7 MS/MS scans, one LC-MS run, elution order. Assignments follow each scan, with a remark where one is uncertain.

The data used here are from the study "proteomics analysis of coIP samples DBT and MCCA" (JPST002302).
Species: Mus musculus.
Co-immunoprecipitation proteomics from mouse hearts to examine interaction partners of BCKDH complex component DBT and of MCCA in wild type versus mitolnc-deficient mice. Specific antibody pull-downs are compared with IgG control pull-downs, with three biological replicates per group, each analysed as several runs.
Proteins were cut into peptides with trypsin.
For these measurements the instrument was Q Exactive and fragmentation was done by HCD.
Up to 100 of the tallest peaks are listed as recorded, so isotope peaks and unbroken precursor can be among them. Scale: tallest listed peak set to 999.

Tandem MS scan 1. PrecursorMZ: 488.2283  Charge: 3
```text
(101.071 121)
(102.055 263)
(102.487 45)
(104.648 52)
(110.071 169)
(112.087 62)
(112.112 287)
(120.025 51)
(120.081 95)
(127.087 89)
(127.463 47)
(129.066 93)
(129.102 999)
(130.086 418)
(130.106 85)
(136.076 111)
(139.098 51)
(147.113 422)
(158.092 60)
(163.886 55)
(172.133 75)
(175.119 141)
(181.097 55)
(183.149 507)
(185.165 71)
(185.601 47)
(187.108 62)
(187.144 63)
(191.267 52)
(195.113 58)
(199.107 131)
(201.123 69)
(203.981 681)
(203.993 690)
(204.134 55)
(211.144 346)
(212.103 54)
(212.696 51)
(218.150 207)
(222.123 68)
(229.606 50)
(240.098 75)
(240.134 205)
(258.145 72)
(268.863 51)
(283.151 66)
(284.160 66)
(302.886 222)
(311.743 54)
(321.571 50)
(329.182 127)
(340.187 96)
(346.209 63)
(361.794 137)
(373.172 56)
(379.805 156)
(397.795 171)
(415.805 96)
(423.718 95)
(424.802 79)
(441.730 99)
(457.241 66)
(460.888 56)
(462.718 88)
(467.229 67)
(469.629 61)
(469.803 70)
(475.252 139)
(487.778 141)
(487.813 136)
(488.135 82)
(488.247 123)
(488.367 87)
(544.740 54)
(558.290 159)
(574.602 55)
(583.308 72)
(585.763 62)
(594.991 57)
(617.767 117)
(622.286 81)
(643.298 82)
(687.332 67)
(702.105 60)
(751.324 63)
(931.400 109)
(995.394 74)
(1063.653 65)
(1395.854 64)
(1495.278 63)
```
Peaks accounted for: {"147.113": "y1", "218.150": "y2", "346.209": "y3", "475.252": "y4", "622.286": "y5", "751.324": "y6", "995.394": "y8", "211.144": "b2", "340.187": "b3", "583.308": "b5", "129.102": "y1-H2O", "130.086": "y1-NH3", "201.123": "y2-NH3", "329.182": "y3-NH3", "457.241": "y4-H2O", "558.290": "y5-CH4SO", "687.332": "y6-CH4SO", "931.400": "y8-CH4SO", "617.767": "y10-H2O 2+", "283.151": "b5-H2O 2+", "112.112": "a1", "183.149": "a2", "373.172": "internal EKD", "101.071": "imm(Q)", "102.055": "imm(E)", "130.106": "y1-H2O iso1"}
Rank 1: (+26.02)-LAEKDEEM(+15.99)EQAK - 90%

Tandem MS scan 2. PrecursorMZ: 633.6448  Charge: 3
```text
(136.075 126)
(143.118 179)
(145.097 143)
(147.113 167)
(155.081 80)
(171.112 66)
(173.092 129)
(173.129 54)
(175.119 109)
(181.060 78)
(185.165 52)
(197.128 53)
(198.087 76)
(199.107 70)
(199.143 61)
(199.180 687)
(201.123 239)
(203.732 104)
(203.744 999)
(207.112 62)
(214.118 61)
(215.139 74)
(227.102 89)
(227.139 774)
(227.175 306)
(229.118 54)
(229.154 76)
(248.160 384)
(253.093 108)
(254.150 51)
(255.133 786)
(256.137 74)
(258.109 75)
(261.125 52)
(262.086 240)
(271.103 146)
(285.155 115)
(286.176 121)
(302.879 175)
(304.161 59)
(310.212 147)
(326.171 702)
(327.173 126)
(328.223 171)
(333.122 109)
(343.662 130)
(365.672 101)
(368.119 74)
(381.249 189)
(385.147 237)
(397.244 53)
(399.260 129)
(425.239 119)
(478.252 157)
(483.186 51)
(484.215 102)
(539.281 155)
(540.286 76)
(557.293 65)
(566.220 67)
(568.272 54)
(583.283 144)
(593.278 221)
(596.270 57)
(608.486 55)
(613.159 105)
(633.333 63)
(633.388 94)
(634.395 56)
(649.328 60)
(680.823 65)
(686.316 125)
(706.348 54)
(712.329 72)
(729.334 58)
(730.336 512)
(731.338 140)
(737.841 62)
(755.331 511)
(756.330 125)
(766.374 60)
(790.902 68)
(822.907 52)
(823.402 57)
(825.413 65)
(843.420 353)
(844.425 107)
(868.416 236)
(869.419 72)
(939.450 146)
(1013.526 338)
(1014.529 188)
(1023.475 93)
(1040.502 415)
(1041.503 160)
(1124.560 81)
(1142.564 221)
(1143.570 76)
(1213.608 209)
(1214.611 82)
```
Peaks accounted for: {"147.113": "y1", "248.160": "y2", "478.252": "y4", "593.278": "y5", "730.336": "y6", "365.672": "y6 2+", "843.420": "y7", "1013.526": "y9", "1142.564": "y10", "1213.608": "y11", "680.823": "y12 2+", "737.841": "y13 2+", "255.133": "b2", "326.171": "b3", "425.239": "b4", "539.281": "b5", "686.316": "b6", "712.329": "y6-H2O", "825.413": "y7-H2O", "1124.560": "y10-H2O", "729.334": "y13-NH3 2+", "227.139": "a2", "397.244": "a4", "258.109": "internal AEG", "285.155": "internal AVN", "333.122": "internal NM(+15.99)A", "483.186": "internal HDTE", "256.137": "b2 iso1", "327.173": "b3 iso1", "540.286": "b5 iso1", "731.338": "y6 iso1", "844.425": "y7 iso1", "1014.529": "y9 iso1", "1143.570": "y10 iso1", "1214.611": "y11 iso1"}
Rank 1: (+26.02)-VEAVNM(+15.99)AEGIIHDTETK - 85% / another sequence or form - 15%

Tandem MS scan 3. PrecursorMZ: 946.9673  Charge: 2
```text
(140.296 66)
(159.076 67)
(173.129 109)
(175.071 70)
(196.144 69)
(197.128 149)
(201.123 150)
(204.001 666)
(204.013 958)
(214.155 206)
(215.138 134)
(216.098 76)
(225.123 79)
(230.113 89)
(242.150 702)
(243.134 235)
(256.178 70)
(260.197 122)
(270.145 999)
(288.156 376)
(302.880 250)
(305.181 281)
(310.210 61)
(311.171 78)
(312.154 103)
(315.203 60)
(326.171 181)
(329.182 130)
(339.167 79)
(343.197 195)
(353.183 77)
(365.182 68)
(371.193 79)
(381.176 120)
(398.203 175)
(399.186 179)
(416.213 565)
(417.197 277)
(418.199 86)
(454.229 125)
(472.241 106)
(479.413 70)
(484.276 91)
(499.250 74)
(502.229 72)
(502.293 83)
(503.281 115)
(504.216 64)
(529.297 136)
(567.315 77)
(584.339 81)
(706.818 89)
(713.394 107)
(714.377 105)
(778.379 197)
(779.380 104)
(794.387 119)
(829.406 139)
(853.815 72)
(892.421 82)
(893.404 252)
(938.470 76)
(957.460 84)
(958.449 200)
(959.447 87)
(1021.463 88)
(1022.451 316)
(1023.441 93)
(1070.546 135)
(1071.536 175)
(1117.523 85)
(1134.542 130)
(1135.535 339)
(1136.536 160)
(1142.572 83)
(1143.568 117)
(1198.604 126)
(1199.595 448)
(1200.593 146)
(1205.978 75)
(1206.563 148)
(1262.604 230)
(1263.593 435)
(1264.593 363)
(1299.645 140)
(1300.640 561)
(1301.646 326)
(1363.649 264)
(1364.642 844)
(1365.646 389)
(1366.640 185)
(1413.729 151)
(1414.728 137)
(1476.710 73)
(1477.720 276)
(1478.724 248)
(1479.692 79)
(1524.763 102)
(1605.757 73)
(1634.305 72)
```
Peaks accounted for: {"260.197": "y2", "503.281": "y4", "778.379": "y6", "893.404": "y7", "1022.451": "y8", "1135.535": "y9", "1206.563": "y10", "1263.593": "y11", "1364.642": "y12", "1477.720": "y13", "1605.757": "y14", "175.071": "b2", "288.156": "b3", "416.213": "b4", "529.297": "b5", "714.377": "y6-CH4SO", "829.406": "y7-CH4SO", "958.449": "y8-CH4SO", "1071.536": "y9-CH4SO", "1117.523": "y9-H2O", "1142.572": "y10-CH4SO", "1199.595": "y11-CH4SO", "1300.640": "y12-CH4SO", "1413.729": "y13-CH4SO", "794.387": "y14-H2O 2+", "270.145": "b3-H2O", "398.203": "b4-H2O", "399.186": "b4-NH3", "938.470": "prec-NH3 2+", "230.113": "internal TGA", "242.150": "internal GAL", "311.171": "internal SIQ-H2O", "329.182": "internal SIQ", "343.197": "internal QIT", "371.193": "internal GALE", "504.216": "internal M(+15.99)NQ(+0.98)L", "779.380": "y6 iso1", "959.447": "y8-CH4SO iso1", "1136.536": "y9 iso1", "1143.568": "y10-CH4SO iso1", "1200.593": "y11-CH4SO iso1", "1264.593": "y11 iso1", "1301.646": "y12-CH4SO iso1", "1365.646": "y12 iso1", "1366.640": "y12 iso2", "1414.728": "y13-CH4SO iso1", "1478.724": "y13 iso1"}
Rank 1: SSIQITGALEDQM(+15.99)NQ(+0.98)LK - 45% / SSIQITGALEDQM(+15.99)N(+0.98)QLK - 35% / SSIQITGALEDQ(+0.98)M(+15.99)NQLK - 15%

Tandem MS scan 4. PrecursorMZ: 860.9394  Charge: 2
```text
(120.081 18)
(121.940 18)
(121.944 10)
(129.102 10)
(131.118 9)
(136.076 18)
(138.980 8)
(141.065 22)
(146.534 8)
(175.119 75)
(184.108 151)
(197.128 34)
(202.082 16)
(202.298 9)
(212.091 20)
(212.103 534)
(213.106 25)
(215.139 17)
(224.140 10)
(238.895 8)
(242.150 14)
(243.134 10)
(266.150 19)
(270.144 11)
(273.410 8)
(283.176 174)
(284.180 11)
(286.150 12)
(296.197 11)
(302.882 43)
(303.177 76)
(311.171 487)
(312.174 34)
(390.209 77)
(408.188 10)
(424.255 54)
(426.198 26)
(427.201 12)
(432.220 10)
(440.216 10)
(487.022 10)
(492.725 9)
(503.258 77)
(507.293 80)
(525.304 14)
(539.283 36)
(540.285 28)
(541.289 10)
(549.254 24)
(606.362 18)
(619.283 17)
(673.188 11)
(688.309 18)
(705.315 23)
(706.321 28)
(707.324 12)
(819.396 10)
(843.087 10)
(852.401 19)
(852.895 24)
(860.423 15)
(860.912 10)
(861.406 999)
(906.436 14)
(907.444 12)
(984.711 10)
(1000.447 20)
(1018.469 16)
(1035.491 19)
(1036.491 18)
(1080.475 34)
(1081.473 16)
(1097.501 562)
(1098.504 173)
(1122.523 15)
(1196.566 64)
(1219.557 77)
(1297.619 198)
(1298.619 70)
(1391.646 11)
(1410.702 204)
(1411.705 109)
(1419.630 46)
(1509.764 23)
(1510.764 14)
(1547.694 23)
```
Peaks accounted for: {"175.119": "y1", "303.177": "y2", "390.209": "y3", "619.283": "y5", "1000.447": "y8", "1097.501": "y9", "549.254": "y9 2+", "1196.566": "y10", "1297.619": "y11", "1410.702": "y12", "1509.764": "y13", "141.065": "b1", "212.103": "b2", "311.171": "b3", "424.255": "b4", "525.304": "b5", "286.150": "y2-NH3", "1080.475": "y9-NH3", "507.293": "b5-H2O", "606.362": "b6-H2O", "184.108": "a2", "283.176": "a3", "197.128": "internal VP", "215.139": "internal IT", "120.081": "imm(F)", "136.076": "imm(Y)", "213.106": "b2 iso1", "284.180": "a3 iso1", "312.174": "b3 iso1", "1081.473": "y9-NH3 iso1", "1098.504": "y9 iso1", "1298.619": "y11 iso1", "1411.705": "y12 iso1", "1510.764": "y13 iso1"}
Rank 1: (+26.02)-NAVITVPAYFNDSQR - 90%

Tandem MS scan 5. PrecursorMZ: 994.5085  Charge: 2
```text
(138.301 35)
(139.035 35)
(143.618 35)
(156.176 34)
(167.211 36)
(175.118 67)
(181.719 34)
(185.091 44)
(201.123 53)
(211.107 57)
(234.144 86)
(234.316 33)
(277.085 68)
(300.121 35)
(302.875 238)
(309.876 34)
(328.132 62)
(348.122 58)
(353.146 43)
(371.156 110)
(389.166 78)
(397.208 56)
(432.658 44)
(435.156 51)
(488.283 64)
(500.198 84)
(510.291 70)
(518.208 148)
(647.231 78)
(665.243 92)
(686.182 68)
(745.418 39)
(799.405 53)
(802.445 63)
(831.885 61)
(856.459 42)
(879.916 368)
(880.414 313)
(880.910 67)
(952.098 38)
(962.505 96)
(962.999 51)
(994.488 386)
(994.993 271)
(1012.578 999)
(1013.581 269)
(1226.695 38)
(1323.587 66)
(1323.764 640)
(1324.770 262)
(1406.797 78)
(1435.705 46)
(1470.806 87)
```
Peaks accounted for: {"175.118": "y1", "488.283": "y4", "745.418": "y7", "802.445": "y8", "1012.578": "y10", "1323.764": "y13", "1470.806": "y14", "389.166": "b4", "518.208": "b5", "665.243": "b6", "1406.797": "y14-CH4SO", "300.121": "b3-H2O", "371.156": "b4-H2O", "500.198": "b5-H2O", "647.231": "b6-H2O", "962.505": "prec-CH4SO 2+", "277.085": "internal EM(+15.99)", "348.122": "internal AEM(+15.99)", "435.156": "internal SAEM(+15.99)", "962.999": "prec-CH4SO 2+ iso1", "1013.581": "y10 iso1", "1324.770": "y13 iso1"}
Rank 1: (+42.01)-TSSAEM(+15.99)PTIPLGSAVEAIR - 85% / another sequence or form - 15%

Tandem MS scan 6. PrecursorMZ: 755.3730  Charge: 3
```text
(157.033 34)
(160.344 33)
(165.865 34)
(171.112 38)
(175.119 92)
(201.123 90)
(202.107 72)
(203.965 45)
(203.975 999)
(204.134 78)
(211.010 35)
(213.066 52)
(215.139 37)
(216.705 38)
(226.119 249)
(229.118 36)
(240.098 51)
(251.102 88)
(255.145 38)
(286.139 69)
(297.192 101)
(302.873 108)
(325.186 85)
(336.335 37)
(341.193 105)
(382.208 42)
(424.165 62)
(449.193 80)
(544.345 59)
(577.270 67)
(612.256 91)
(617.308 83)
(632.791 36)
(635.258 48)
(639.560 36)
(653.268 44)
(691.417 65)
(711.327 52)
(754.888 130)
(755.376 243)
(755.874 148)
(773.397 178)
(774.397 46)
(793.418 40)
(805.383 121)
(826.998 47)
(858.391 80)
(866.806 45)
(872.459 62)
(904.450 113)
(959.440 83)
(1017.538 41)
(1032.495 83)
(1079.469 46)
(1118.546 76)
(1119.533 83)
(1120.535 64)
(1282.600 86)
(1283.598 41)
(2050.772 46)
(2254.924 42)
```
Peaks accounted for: {"204.134": "y2", "341.193": "y3", "617.308": "y5", "773.397": "y7", "872.459": "y8", "1032.495": "y9", "1119.533": "y10", "1282.600": "y11", "226.119": "b3", "325.186": "b4", "382.208": "b5", "632.791": "y11-H2O 2+", "297.192": "a4", "755.376": "prec 3+", "286.139": "internal GID", "774.397": "y7 iso1", "1120.535": "y10 iso1", "1283.598": "y11 iso1"}
Rank 1: GPAVGIDLGTTYSC(+57.02)VGVFQ(+0.98)HGK - 95%

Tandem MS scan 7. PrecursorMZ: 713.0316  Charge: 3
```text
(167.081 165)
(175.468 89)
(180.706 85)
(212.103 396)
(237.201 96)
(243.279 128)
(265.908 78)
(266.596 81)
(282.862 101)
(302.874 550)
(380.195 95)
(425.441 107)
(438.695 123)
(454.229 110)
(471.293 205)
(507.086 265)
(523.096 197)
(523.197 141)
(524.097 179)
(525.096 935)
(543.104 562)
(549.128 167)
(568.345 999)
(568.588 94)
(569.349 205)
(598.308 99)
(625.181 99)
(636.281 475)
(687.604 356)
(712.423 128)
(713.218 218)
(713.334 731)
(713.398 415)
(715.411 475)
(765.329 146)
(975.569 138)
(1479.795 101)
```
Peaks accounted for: {"471.293": "y4", "568.345": "y5", "715.411": "y6", "975.569": "y8", "523.197": "b5", "636.281": "b6", "765.329": "b7", "212.103": "internal GGP", "569.349": "y5 iso1"}
Rank 1: C(+57.02)PAPN(-17.03)LEGGPSVFIFPPNIK - 35% / another sequence or form - 65%